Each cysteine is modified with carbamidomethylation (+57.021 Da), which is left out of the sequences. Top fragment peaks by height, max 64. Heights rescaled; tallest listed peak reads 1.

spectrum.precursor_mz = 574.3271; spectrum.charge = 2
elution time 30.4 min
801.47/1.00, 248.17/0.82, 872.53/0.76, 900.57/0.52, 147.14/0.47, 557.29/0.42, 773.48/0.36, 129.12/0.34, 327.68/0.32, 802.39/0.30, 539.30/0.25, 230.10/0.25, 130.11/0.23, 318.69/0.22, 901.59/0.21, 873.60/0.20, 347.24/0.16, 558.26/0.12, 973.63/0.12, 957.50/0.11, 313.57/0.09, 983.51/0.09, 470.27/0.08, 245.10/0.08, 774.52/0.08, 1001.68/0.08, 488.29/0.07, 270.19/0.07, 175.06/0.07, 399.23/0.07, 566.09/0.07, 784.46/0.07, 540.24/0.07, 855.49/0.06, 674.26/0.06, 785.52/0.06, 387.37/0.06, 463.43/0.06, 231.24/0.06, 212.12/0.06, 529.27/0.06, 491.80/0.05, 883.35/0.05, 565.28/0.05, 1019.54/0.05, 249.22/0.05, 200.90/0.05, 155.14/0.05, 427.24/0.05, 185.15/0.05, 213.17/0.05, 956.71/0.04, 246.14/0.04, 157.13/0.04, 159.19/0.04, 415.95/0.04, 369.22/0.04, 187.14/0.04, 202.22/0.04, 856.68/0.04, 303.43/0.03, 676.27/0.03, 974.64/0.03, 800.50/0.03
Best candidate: RIEASPFVTK
P(correct): 0.99
Competing matches: none
Calculated mass: 1146.6397 Da | Share of listed intensity explained: 62% | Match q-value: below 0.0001 | From protein: Beta-carbonic anhydrase 1 (MSMEI_4858, I7G6I0) | Residues: 133-142 | Taxon: Mycolicibacterium smegmatis | Neutral mass: 1146.640 Da | Stretches of unproven order: R1-I2
Fragment assignments: {"129.12": "a1 or y1-H2O", "147.14": "y1", "230.10": "y2-H2O", "248.17": "y2", "270.19": "b2", "318.69": "b6-H2O(2+)", "327.68": "b6(2+)", "347.24": "y3", "399.23": "b3", "470.27": "b4", "539.30": "b5-H2O", "557.29": "b5", "558.26": "b5+i", "784.46": "b7-NH3", "801.47": "b7", "802.39": "b7+i", "900.57": "b8", "901.59": "b8+i", "973.63": "y9-H2O or a9", "983.51": "b9-H2O", "1001.68": "b9"}

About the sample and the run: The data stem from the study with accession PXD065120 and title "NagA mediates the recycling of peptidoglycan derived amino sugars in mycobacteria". The sample originates from Mycolicibacterium smegmatis. Recorded for this sample: material: whole cells; medium: Middlebrook 7H9; time: mid-exponential phase (OD600 0.8); genotype: nagA deletion mutant. Enzyme used for proteolysis: trypsin. What were the spectra measured on? Orbitrap Fusion. The fragment scans are low resolution (about ±0.5 m/z).